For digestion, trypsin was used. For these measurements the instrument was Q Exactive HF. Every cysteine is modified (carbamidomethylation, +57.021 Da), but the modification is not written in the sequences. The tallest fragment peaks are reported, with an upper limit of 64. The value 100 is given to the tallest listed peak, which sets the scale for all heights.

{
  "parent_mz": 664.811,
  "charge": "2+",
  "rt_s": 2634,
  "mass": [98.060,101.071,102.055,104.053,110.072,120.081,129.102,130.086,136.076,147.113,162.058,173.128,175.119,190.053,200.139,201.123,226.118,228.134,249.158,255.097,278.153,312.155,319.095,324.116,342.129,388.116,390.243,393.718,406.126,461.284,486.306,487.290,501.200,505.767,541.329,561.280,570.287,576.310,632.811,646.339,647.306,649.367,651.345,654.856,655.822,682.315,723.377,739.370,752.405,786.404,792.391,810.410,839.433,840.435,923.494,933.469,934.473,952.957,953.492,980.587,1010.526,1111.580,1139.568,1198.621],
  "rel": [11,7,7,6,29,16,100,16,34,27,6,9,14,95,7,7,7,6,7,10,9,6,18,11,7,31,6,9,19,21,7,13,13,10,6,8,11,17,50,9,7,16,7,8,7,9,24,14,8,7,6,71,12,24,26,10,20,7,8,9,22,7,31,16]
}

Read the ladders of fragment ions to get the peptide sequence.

Precursor (2+) at m/z 664.811: neutral mass 1327.607 Da.

y series, C-terminal end first, starting from the mass of water plus a proton (19.018):
y1 147.113: +128.095 = K
y3 390.243: +243.130 = possibly D + K, or R + S (order not shown)
y4 461.284: +71.041 = A
y5 576.310: +115.026 = D
y6 723.377: +147.067 = F
y7 810.410: +87.033 = S
y8 923.494: +113.084 = L/I
y9 1010.526: +87.032 = S
y10 1139.568: +129.042 = E
Subtract the last y ion from the whole peptide (MH+): 189.05 = M(+15.99) with the terminal +42.01

Reading from the N-terminal end, the b series starts at a proton (1.007):
b1 190.053: +189.046 = M(+15.99) with the terminal +42.01
b2 319.095: +129.042 = E
b3 406.126: +87.031 = S

So far the sequence reads (ac)-M(ox)ESLSFDA<gap 243.130>K, with masses in place of the unread parts. Leu and Ile weigh the same, so both are written L.

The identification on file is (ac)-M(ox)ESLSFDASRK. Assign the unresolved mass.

243.130 Da is SR, whose residues add up to 243.133.
Total: 1327.608 Da calculated, 1327.607 Da from the precursor.

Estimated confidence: firm, 99%
Marked peaks: immonium E at 102.055, immonium M at 104.053, immonium F at 120.081, y(1)-H2O at 129.102, y(1)-NH3 at 130.086, y(1) at 147.113, a(1) at 162.058, internal SL-CO at 173.128, b(1) at 190.053, internal SL at 201.123, b(2)-CH4SO at 255.097, b(2) at 319.095, b(3)-CH4SO at 342.129, b(3)-H2O at 388.116, y(3) at 390.243, b(3) at 406.126, y(4) at 461.284, b(4)-H2O at 501.200, y(9)^2 at 505.767, y(10)-H2O^2 at 561.280, y(10)^2 at 570.287, y(5) at 576.310, p-CH4SO^2 at 632.811, y(6) at 723.377, y(7)-H2O at 792.391, y(7) at 810.410, y(8) at 923.494, y(9) at 1010.526, y(10) at 1139.568